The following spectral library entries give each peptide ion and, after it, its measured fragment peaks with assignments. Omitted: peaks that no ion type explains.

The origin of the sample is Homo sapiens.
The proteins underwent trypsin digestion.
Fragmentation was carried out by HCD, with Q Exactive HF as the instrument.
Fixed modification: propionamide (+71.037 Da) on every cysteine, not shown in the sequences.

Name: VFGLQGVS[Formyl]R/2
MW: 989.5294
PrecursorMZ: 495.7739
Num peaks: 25
72.082 77 Imm-V
84.045 9 Imm-Q-NH3
86.097 100 Imm-L/I
101.072 6 Imm-Q
112.088 4 Imm-R-NH3
120.081 81 Imm-F
129.103 18 internal GV-CO
143.118 10 internal GL-CO
157.098 2 internal GV
158.093 3 y1-NH3
171.113 4 internal GL
175.120 13 y1
205.097 5 internal FG
219.150 55 a2
242.151 4 internal LQ
247.144 15 b2
290.146 3 y2
304.166 17 b3
446.235 20 y4
557.269 6 y5-NH3
574.295 20 y5
687.380 6 y6
727.378 3 y7-NH3
744.401 51 y7
891.472 7 y8
Confidence: fairly high